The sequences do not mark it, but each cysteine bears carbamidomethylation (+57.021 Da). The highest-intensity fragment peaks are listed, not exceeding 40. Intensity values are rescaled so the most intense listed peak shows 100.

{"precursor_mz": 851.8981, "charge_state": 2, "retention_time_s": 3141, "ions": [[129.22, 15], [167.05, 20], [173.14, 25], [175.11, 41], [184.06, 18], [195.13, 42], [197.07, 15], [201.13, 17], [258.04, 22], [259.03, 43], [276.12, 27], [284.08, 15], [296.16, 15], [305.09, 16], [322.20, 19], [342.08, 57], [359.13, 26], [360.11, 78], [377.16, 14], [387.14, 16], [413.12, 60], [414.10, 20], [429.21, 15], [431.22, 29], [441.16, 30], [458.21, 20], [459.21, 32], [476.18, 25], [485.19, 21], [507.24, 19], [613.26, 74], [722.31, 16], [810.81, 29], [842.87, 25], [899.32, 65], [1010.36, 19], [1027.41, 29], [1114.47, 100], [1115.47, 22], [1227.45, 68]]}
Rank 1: QM(+15.99)TVLSQGNDQYFR
Match confidence: 0.99
Lower-ranked matches: nothing close
Modified residues: oxidation on M2
Error: +2.1 ppm
Explained intensity: 65%
Bonds covered: 10 of 13
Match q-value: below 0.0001
Precursor neutral mass: 1701.782 Da
Ion assignments: y1 = 175.11, b2-H2O = 258.04, b2-NH3 = 259.03, b2 = 276.12, y2-NH3 = 305.09, y2 = 322.20, b3-H2O = 359.13, b3-NH3 = 360.11, b3 = 377.16, y7-H2O++ = 441.16, b4-H2O = 458.21, b4-NH3 = 459.21, b4 = 476.18, y3 = 485.19, y4 = 613.26, precursor-H2O++ = 842.87, y7 = 899.32, y8-NH3 = 1010.36, y8 = 1027.41, y9 = 1114.47, y9 isotope = 1115.47, y10 = 1227.45

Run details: Taxonomy: Salmonella phage SPN3US. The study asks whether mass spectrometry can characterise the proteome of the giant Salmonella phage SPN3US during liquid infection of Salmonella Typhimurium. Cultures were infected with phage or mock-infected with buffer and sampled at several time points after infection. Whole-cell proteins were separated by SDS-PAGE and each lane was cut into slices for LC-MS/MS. Digestion of the proteins employed trypsin. Data were collected on Orbitrap Fusion Lumos. Fragment tolerance: 0.5 m/z.